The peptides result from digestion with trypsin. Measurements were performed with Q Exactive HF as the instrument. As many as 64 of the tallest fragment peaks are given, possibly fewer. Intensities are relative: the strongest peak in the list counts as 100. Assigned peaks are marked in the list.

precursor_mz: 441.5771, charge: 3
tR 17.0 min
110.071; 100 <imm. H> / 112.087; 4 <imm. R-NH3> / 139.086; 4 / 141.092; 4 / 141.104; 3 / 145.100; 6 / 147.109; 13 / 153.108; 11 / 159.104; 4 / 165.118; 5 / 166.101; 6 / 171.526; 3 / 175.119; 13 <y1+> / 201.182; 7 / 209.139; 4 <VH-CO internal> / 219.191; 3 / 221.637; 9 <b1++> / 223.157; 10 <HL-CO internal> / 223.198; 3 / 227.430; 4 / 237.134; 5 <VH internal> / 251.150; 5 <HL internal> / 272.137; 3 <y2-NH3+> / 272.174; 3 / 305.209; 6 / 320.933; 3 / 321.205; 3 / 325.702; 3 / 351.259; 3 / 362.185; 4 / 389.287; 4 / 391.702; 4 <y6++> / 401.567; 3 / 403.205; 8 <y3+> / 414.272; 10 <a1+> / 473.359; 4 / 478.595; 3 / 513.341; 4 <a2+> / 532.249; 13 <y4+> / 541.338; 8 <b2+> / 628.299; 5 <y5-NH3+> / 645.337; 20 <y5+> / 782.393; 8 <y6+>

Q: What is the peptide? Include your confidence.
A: (+304.21)-HVHLENNR (almost certain)

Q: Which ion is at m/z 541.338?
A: The identity of the m/z 541.338 peak is b2+: the first 2 residues (HV), charge 1+.

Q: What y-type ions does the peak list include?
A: y1, y3, y4, y5 and y6.

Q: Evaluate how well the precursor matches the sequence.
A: Calculated m/z: 441.5792; error: -4.8 ppm.